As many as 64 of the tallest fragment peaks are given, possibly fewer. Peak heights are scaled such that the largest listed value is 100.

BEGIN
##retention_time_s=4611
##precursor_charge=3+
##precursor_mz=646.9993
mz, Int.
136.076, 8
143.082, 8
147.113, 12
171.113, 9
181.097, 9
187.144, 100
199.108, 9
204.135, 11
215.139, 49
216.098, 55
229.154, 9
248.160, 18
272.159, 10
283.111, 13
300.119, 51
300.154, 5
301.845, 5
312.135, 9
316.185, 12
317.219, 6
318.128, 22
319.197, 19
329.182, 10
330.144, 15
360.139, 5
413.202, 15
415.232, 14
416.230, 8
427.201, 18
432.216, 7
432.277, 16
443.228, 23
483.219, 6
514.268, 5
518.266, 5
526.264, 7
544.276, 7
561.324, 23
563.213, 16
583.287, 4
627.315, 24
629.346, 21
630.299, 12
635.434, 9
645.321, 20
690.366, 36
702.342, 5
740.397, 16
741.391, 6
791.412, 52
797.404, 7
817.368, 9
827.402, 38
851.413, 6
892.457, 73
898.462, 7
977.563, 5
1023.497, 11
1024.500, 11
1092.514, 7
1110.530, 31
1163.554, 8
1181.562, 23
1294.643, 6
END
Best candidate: TLTPTMLASMTTEELATK
Est. probability: 99%
Lower-ranked matches: -
Molecular formula: C82H143N19O30S2
Explained intensity: 61%
Cleavages seen: 14 of 17
Protein match: Transcription factor BYE1 (SMACR_06968, A0A8S8ZGK4)
Location: 306-323
Organism: Sordaria macrospora
Measured neutral mass: 1937.976 Da
Residues whose order the peaks leave open: T1-L2, P4-M6
Fragment assignments: 147.113 (y1+) | 171.113 (TP-CO internal) | 181.097 (TP-H2O internal) | 187.144 (a2+) | 199.108 (TP internal) | 215.139 (b2+) | 248.160 (y2+) | 272.159 (y5-H2O++) | 300.154 (TPT internal) | 312.135 (PTM-H2O internal) | 316.185 (b3+) | 319.197 (y3+) | 330.144 (PTM internal) | 360.139 (TEE internal) | 432.277 (y4+) | 443.228 (PTML internal) | 514.268 (PTMLA internal) | 561.324 (y5+) | 627.315 (b6-H2O+) | 645.321 (b6+) | 690.366 (y6+) | 740.397 (b7-H2O+) | 791.412 (y7+) | 892.457 (y8+) | 898.462 (b9-H2O+) | 1023.497 (y9+) | 1024.500 (y9+ isotope) | 1092.514 (y10-H2O+) | 1110.530 (y10+) | 1163.554 (y11-H2O+) | 1181.562 (y11+) | 1294.643 (y12+)

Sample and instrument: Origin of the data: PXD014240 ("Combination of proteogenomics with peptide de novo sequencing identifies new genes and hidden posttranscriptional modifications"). The sample analysed here came from Sordaria macrospora. The sample: strain: R19027 (wild type); genotype: wild type; genome: PRJNA391581; material: mycelium; time: 7 days; medium: BMM liquid medium; method: trypsin digestion, pH 8. Digestion protease: trypsin.